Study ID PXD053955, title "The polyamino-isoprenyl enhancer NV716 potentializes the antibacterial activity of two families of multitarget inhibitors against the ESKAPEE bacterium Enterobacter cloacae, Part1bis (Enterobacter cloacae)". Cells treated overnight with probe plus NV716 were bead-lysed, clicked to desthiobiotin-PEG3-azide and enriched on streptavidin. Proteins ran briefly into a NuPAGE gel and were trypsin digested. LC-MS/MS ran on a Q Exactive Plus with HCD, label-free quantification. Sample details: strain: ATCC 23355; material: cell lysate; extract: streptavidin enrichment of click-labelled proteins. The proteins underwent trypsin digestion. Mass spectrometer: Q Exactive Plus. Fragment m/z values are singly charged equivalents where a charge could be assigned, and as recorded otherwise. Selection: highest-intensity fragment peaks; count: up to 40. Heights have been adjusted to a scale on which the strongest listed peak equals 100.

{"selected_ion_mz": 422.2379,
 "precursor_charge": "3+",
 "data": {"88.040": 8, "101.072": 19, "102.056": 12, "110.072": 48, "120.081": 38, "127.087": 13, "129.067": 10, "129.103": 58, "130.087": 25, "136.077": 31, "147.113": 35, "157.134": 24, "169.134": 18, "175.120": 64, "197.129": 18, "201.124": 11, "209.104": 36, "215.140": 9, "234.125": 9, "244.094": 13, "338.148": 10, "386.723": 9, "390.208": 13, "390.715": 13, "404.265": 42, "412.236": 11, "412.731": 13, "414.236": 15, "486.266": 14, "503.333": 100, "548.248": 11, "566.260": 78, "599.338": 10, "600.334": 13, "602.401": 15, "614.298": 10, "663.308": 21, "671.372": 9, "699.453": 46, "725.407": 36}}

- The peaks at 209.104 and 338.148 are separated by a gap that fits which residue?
  The difference is 129.044, which corresponds to glutamate (E), residue mass 129.043.

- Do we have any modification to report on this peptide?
  Modifications to report: none.

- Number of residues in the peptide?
  It contains 11 residues.

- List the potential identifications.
  AHELDPVVTKR
P(correct): 99%
Not ruled out: -

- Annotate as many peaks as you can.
  y1	175.120
y3	404.265
y4	503.333
y5	602.401
y6	699.453
b2	209.104
b3	338.148
b5	566.260
b6	663.308
b5-H2O	548.248
internal-PV-CO	169.134
internal-PV	197.129
internal-VT	201.124
immonium D	88.040
immonium E	102.056
immonium H	110.072

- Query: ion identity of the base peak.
  At m/z 503.333: y4, corresponding to the last 4 residues (VTKR), charge 1+.